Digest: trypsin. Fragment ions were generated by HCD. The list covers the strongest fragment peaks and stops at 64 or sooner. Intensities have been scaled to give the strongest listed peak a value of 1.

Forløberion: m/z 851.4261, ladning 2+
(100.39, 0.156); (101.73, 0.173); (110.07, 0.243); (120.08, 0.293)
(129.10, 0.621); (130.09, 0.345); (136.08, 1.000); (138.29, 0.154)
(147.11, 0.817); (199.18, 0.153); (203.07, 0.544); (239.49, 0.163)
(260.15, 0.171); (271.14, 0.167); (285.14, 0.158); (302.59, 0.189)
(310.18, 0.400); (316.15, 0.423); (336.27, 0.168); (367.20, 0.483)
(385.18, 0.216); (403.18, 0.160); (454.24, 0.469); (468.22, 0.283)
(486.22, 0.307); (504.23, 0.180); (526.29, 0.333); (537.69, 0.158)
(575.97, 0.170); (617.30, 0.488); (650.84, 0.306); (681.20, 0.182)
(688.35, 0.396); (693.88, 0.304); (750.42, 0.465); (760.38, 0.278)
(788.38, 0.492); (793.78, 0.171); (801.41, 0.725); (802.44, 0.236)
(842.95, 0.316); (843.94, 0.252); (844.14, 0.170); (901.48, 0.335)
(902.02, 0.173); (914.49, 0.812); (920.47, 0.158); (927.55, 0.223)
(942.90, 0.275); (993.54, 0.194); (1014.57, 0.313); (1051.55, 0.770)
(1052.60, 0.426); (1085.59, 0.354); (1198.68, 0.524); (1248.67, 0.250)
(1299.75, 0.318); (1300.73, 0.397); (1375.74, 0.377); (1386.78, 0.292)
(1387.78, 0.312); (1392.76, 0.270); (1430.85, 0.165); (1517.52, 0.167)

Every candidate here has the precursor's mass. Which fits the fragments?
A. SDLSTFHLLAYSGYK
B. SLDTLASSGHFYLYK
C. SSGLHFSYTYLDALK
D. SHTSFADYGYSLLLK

Answer: A
For the b and y ions, the match counts are 13 for A, 4 for B, 1 for C and 1 for D.

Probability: 0.99
Marked peaks: 147.11 -> y1; 310.18 -> y2; 367.20 -> y3; 454.24 -> y4; 617.30 -> y5; 801.41 -> y7; 914.49 -> y8; 1051.55 -> y9; 526.29 -> y9++; 203.07 -> b2; 316.15 -> b3; 403.18 -> b4; 504.23 -> b5; 129.10 -> y1-H2O; 130.09 -> y1-NH3; 385.18 -> b4-H2O; 486.22 -> b5-H2O; 285.14 -> internal-FH; 110.07 -> H immonium; 120.08 -> F immonium; 136.08 -> Y immonium